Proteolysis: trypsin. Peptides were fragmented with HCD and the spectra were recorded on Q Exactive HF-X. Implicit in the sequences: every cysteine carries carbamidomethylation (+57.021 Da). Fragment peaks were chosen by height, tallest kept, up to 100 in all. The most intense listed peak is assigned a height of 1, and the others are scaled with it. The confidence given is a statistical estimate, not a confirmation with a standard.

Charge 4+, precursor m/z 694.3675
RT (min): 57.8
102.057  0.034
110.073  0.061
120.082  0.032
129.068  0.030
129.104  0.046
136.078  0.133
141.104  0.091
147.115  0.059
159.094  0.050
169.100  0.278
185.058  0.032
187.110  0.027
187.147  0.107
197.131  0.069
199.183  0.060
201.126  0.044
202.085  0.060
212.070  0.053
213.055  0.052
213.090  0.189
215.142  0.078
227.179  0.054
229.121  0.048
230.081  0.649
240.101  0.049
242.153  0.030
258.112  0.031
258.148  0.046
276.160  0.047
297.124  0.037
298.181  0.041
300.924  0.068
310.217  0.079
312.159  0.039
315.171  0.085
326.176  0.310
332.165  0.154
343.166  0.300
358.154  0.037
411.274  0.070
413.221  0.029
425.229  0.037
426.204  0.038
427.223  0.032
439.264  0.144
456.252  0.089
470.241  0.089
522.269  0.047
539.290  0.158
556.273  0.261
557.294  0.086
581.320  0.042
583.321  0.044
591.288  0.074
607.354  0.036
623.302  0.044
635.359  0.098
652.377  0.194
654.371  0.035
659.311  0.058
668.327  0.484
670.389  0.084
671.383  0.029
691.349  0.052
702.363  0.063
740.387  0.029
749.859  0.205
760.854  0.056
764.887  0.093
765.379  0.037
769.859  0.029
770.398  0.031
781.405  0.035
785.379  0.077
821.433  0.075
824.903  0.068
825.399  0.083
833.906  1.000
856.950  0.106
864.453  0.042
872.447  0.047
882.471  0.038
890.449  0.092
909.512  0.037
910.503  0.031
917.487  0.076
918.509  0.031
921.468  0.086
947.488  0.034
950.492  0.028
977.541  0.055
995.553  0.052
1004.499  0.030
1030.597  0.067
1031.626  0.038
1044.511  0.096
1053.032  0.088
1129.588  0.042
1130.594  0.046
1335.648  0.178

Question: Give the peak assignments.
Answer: y16++ at 833.906, b2 at 230.081, y13++ at 668.327, internal LPD at 326.176, b3 at 343.166, internal PA at 169.100, y16+++ at 556.273, y14++ at 749.859, b6-H2O at 652.377, internal PD at 213.090, y13 at 1335.648, b5-H2O at 539.290, internal PAY at 332.165, internal LPDI at 439.264, imm Y at 136.078, internal LT-CO at 187.147, y10 at 1044.511, y17++ at 890.449, internal PA-CO at 141.104, b4 at 456.252, y4 at 470.241, y20++ at 1053.032, a3 at 315.171, b6 at 670.389, y16-NH3++ at 825.399, internal LT at 215.142, y15++ at 785.379, y11++ at 591.288, internal LT-H2O at 197.131, y16-H2O++ at 824.903, y20+++ at 702.363, imm H at 110.073, a2 at 202.085, internal IL-CO at 199.183, y1 at 147.115, b9-H2O at 977.541, internal IL at 227.179, b2-H2O at 212.070, b2-NH3 at 213.055, b9 at 995.553, internal DI at 229.121, y2 at 276.160, y2-H2O at 258.148, y1-H2O at 129.104, internal PAYPGH at 623.302, internal DI-CO at 201.126, b8-H2O at 864.453, b8 at 882.471, internal PDILPA at 607.354, imm E at 102.057, internal TLPD at 427.223, y19++ at 1004.499, y3 at 413.221

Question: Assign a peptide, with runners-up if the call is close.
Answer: DNILTLPDILPAYPGHGDSTTIGHEK
Reliability: 99%
Other possibilities: n/a

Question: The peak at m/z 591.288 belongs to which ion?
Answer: Peak m/z 591.288 -> y11++: the last 11 residues (HGDSTTIGHEK), charge 2+.